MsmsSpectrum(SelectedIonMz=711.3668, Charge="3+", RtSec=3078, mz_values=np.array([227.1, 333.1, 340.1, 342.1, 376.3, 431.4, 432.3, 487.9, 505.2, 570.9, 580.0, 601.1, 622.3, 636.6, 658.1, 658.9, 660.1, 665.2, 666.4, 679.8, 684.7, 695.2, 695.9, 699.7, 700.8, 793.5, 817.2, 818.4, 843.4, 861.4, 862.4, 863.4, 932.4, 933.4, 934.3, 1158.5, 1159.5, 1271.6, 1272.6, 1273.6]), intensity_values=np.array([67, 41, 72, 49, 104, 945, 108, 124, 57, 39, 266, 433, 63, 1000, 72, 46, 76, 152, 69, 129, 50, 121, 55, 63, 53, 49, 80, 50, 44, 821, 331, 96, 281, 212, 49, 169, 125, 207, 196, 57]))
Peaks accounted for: 376.3 -> y1 +K[TMT6plex], 505.2 -> y2 +E, 665.2 -> y3 +C[Carbamidomethyl], 333.1 -> y3^2, 861.4 -> y5 +PV, 431.4 -> y5^2, 487.9 -> y6^2 +I, 601.1 -> y8^2 +PE, 817.2 -> b5, 932.4 -> b6 +D, 1158.5 -> b8 +PE, 580.0 -> b8^2, 1271.6 -> b9 +I, 636.6 -> b9^2, 684.7 -> b10^2 +P, 843.4 -> y5-18, 570.9 -> b8-18^2, 666.4 -> y3 iso1, 818.4 -> b5 iso1, 862.4 -> y5 iso1, 933.4 -> b6 iso1, 1159.5 -> b8 iso1, 1272.6 -> b9 iso1
Candidate peptides:
- [TMT6plex]-ADNTWDPEIPVC[Carbamidomethyl]EK[TMT6plex] | 0.99
Modified residues: a TMT 6/10/11-plex tag on the N-terminus, carbamidomethylation on C12 and a TMT 6/10/11-plex tag on K14; Monoisotopic mass: 2131.0662 Da; Share of listed intensity explained: 83%; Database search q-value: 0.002; Measured neutral mass: 2131.079 Da; Stretches of unproven order: A1-W5, P7-E8

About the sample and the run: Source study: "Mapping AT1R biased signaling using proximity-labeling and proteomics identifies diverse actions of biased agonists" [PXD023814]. Sampled organism(s): Homo sapiens. Digestion of the proteins employed trypsin. For these spectra the fragmentation method was CID. Fragment masses are of low resolution, good to about 0.5 m/z.